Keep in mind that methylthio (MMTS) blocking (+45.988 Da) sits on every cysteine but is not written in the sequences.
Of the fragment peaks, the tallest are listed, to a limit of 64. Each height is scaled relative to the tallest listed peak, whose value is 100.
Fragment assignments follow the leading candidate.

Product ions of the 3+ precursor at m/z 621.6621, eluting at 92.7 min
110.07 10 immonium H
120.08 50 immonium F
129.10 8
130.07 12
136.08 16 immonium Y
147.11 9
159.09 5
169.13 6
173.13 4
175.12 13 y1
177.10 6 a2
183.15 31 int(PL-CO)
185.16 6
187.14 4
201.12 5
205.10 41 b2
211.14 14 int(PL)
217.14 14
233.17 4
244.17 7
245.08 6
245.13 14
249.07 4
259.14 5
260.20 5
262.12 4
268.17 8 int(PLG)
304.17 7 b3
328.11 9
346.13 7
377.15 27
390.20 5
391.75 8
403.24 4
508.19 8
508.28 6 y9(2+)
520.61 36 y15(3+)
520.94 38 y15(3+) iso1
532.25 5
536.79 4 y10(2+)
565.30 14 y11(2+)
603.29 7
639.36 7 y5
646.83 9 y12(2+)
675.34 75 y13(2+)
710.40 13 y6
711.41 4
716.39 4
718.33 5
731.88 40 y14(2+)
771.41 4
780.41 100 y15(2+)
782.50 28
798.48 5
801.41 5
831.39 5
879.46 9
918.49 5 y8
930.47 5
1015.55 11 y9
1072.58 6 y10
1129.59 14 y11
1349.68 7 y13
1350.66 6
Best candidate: FGVPLGYGGPHAAFFAVR
Conf.: very strong, 99%
Calculated monoisotopic mass: 1861.9628 Da | Explained intensity: 67% | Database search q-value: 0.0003 | Precursor neutral mass: 1861.964 Da | Residues the ladder does not order: F1-G2, H11-A12, F14-V17

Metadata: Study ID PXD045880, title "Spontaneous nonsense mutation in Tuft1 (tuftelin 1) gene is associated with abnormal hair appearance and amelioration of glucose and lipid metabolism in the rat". Origin (species): Rattus norvegicus. Sample conditions: strain: BXH6 recombinant inbred; material: liver; genotype: wild type. The protease used was trypsin. Setup: Orbitrap Exploris 480, HCD.